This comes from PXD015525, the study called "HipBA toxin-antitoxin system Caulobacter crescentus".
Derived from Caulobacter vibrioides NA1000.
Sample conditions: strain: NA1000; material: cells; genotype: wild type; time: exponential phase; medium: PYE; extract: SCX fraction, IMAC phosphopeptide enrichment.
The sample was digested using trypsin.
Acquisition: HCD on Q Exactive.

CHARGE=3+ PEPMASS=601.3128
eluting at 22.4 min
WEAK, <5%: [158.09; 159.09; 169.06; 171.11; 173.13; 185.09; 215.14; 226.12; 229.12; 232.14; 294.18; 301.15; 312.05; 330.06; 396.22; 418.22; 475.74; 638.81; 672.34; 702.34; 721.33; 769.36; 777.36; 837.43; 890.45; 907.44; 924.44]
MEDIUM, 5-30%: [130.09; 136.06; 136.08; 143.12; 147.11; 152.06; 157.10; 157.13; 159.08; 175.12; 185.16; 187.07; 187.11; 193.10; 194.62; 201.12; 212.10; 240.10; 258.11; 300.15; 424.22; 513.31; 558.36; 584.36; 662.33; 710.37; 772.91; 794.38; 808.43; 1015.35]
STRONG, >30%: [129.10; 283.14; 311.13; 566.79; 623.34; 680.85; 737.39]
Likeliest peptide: EGAALDIGGYRDAPAGLR, very high, 99%
Bonds covered: 9 of 17; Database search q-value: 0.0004; Protein match: phosphoserine transaminase (CCNA_03323, A0A0H3CCZ2); Location: 346-363; Organism: Caulobacter vibrioides; Residues whose order the peaks leave open: E1-G2, G8-D12, P14-L17
Fragment annotation: 136.08 -> Y immonium; 143.12 -> internal IG-28; 158.09 -> y1-17; 159.08 -> a2; 169.06 -> b2-18; 171.11 -> internal IG; 175.12 -> y1; 187.07 -> b2; 201.12 -> internal LD-28; 226.12 -> internal PAG; 229.12 -> internal LD; 240.10 -> b3-18; 258.11 -> b3; 300.15 -> internal ALD; 311.13 -> b4-18; 424.22 -> b5-18; 513.31 -> y5; 566.79 -> y11(2+); 584.36 -> y6; 623.34 -> y12(2+); 672.34 -> y13-17(2+); 680.85 -> y13(2+); 737.39 -> y14(2+); 772.91 -> y15(2+); 808.43 -> y16(2+)